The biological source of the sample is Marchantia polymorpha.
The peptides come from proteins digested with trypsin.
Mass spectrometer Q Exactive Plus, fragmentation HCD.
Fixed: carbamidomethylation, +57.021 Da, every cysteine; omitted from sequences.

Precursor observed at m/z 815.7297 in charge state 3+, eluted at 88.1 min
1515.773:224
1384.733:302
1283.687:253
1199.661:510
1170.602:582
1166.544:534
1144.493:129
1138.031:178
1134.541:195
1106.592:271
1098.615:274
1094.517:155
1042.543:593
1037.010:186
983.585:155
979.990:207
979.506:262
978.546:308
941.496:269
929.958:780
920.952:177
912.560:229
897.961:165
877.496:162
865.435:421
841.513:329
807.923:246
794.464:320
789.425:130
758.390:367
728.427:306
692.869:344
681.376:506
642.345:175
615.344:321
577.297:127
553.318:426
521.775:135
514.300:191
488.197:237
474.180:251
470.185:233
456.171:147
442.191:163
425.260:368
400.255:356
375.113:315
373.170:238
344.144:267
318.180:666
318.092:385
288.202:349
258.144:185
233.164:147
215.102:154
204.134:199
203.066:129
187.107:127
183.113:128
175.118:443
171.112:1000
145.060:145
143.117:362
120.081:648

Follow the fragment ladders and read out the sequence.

Precursor m/z = 815.7297, charge = 3+, neutral mass = 2444.167 Da.

Series: y; read from: C-terminus; start: water plus a proton (19.018):
y1 175.118: +156.100 = R
y2 288.202: +113.084 = L/I
y3 425.260: +137.058 = H
y4 553.318: +128.058 = Q
y5 681.376: +128.058 = Q
y6 794.464: +113.088 = L/I
y7 941.496: +147.032 = M(+15.99)
y8 1042.543: +101.047 = T
y9 1170.602: +128.059 = Q
y10 1283.687: +113.085 = L/I
y11 1384.733: +101.046 = T
y12 1515.773: +131.040 = M
MH+ exceeds the last y ion by 929.40, corresponding to an open gap

b ladder (N-terminus first), start = proton (1.007):
b2 171.112: +170.105 = perhaps A + V, or G + L/I (order unknown)
b3 258.144: +87.032 = S
b4 373.170: +115.026 = D
b5 488.197: +115.027 = D

The complement of y 1515.773 lies 442.21 from b 488.197: an open gap

Partial sequence: {170.105}SDD{442.21}MTLQTM(ox)LQQHLR. Any L could be I.

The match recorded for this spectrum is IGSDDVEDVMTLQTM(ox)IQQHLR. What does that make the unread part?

170.105: IG, 170.106 by calculation
442.21: VEDV, 442.206 by calculation
Total: 2444.168 Da calculated, 2444.167 Da from the precursor.

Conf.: 99%
Fragment assignments:
143.117: a2
145.060: int(GS)
171.112: b2
175.118: y1
187.107: int(DV-28)
203.066: int(SD)
215.102: int(DV)
258.144: b3
288.202: y2
318.092: int(SDD)
344.144: int(DVE)
373.170: b4
375.113: int(GSDD)
425.260: y3
470.185: b5-18
488.197: b5
521.775: y8^2
553.318: y4
642.345: y10^2
681.376: y5
692.869: y11^2
758.390: y12^2
794.464: y6
807.923: y13^2
865.435: y14^2
877.496: y7-64
897.961: y15-64^2
920.952: y15-18^2
929.958: y15^2
941.496: y7
978.546: y8-64
1037.010: y17^2
1042.543: y8
1094.517: y18^2
1134.541: y20-64^2
1138.031: y19^2
1166.544: y20^2
1170.602: y9
1283.687: y10
1384.733: y11
1515.773: y12